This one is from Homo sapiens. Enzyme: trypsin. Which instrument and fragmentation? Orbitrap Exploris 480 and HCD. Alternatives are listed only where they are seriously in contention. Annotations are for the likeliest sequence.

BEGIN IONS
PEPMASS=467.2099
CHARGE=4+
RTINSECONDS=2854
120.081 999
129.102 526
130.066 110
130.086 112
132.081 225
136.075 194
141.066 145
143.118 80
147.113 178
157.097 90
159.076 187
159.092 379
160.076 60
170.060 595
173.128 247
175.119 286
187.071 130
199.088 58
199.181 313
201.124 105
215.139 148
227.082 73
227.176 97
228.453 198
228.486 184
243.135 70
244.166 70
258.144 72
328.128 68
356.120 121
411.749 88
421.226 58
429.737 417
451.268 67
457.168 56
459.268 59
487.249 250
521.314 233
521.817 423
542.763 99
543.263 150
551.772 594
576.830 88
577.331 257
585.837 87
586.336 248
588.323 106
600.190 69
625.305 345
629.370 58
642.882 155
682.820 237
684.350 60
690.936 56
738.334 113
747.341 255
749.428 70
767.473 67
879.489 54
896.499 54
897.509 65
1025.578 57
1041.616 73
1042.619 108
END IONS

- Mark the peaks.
  175.119 (y1 +R) | 451.268 (y3 +LY) | 588.323 (y4 +H) | 429.737 (y6²⁺ +NR) | 487.249 (y7²⁺ +D) | 551.772 (y8²⁺ +E) | 625.305 (y9²⁺ +F) | 682.820 (y10²⁺ +D) | 747.341 (y11²⁺ +E) | 421.226 (y6-NH3²⁺) | 542.763 (y8-H2O²⁺) | 543.263 (y8-NH3²⁺) | 738.334 (y11-H2O²⁺) | 159.076 (internal-GE-CO) | 187.071 (internal-GE) | 120.081 (imm F) | 136.075 (imm Y) | 159.092 (imm W)

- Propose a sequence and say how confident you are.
  WGEEDFEDNRHLYR 0.99